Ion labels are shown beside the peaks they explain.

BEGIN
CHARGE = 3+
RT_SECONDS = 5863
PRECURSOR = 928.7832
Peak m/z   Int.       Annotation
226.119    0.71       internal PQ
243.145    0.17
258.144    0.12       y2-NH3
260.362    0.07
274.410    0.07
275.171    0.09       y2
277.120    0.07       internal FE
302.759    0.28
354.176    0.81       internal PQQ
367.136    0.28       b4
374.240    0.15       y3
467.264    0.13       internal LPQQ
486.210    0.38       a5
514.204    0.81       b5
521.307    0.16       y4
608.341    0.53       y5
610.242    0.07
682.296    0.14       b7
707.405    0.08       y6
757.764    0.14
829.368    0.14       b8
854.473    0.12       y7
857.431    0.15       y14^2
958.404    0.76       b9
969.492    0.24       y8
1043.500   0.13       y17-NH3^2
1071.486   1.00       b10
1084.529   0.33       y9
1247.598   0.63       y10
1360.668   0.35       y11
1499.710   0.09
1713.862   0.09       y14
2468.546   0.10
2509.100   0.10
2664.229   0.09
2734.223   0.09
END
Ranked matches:
* DGGHFPAFELPQQLYDDFVSFVQK, almost certain, 99%
Formula: C131H182N30O38 | Matched intensity: 87% | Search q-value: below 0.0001 | Species: Drosophila melanogaster | Residues the ladder does not order: D1-H4, P6-A7, P11-Q13, Q23-K24

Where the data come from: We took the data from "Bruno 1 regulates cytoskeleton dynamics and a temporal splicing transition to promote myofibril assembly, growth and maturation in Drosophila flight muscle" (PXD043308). Sample: Drosophila melanogaster. Sample conditions: material: flight muscle. Protease used: trypsin. Instrument: Q Exactive HF (fragmentation by HCD).